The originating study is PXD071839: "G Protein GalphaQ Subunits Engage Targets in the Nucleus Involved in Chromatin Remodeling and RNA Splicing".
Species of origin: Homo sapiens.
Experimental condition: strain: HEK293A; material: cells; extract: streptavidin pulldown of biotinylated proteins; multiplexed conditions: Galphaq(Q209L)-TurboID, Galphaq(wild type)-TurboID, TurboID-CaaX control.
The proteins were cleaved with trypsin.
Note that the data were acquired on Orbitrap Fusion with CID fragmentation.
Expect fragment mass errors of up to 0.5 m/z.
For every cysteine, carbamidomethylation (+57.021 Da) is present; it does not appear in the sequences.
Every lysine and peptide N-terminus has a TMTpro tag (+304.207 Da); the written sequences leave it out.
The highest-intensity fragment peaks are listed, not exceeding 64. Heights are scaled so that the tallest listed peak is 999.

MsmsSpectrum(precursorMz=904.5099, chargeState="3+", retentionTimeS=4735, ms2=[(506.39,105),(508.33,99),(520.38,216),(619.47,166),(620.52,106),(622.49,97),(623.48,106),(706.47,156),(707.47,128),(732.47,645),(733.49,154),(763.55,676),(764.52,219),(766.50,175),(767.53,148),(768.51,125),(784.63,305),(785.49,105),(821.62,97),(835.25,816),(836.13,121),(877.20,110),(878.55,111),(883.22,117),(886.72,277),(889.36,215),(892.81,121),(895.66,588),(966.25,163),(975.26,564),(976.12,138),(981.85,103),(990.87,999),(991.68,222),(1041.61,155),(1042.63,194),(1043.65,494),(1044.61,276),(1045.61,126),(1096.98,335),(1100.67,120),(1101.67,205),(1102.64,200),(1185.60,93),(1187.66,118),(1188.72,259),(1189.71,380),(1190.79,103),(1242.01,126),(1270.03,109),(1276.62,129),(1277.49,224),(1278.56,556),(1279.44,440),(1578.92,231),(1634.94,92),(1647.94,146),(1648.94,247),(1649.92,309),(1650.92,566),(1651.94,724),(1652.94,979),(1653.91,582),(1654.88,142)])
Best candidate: SQPDPVDTPTSSKPQSK [high, 90%]
Modifications: only the fixed ones | Chemical formula: C99[13C]21H198N24[15N]6O39 | Calculated monoisotopic mass: 2710.4959 Da | Bonds covered: 6 of 16 | Measured neutral mass: 2710.508 Da | Residues the ladder does not order: S1-Q2, P3-D4, P5-V6, P9-K13, P14-K17
Peaks accounted for: 520.38: b2 | 706.47: b11-H2O++ | 732.47: b4 | 733.49: b4 isotope | 763.55: y4 | 764.52: y4 isotope | 784.63: y9++ | 835.25: y10++ | 892.81: y11++ | 966.25: b13-H2O++ | 975.26: b13++ | 981.85: y13-H2O++ | 990.87: y13++ | 1043.65: b7 | 1044.61: b7 isotope | 1096.98: y15++